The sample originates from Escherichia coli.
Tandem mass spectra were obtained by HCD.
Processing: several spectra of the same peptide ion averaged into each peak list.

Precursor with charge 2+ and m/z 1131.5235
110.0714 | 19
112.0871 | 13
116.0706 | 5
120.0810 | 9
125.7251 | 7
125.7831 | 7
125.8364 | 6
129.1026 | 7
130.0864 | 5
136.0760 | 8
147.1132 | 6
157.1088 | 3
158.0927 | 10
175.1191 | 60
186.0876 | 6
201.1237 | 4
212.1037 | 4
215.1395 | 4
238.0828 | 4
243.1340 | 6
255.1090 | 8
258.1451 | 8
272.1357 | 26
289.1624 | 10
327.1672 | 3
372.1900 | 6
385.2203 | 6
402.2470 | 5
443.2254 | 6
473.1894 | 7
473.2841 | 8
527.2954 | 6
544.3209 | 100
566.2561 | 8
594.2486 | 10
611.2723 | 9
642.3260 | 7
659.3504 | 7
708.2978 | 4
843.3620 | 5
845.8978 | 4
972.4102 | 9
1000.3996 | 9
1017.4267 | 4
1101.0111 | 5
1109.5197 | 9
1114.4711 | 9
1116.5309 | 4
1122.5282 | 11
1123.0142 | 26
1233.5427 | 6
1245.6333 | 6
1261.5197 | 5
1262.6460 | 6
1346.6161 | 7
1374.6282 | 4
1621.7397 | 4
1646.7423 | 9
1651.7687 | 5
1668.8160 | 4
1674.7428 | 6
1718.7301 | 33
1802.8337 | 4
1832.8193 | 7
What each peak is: y1 (175.1191) | y2 (289.1624) | y3 (402.2470) | y4 (473.2841) | y5 (544.3209) | y6 (659.3504) | y11 (1262.6460) | y14 (1668.8160) | b3 (258.1451) | b4 (372.1900) | b5 (443.2254) | b6 (594.2486) | b7 (708.2978) | b9 (1000.3996) | b11 (1261.5197) | b15 (1718.7301) | y1-H2O (157.1088) | y1-NH3 (158.0927) | y2-NH3 (272.1357) | y3-NH3 (385.2203) | y5-NH3 (527.2954) | y6-NH3 (642.3260) | y11-NH3 (1245.6333) | y14-NH3 (1651.7687) | a6 (566.2561) | a9 (972.4102) | p-H2O++ (1122.5282) | p-NH3++ (1123.0142) | internal-NA (186.0876) | imm R-NH3 (112.0871) | imm F (120.0810) | imm Y (136.0760)
Interpretation: SGLNAENYENFIQTDAAINR + a sodium ion in place of a proton (+21.982 Da) (site open) [99%]
From protein: Periplasmic serine endoprotease DegP (degP, P0C0V0)
Position in protein: 214-233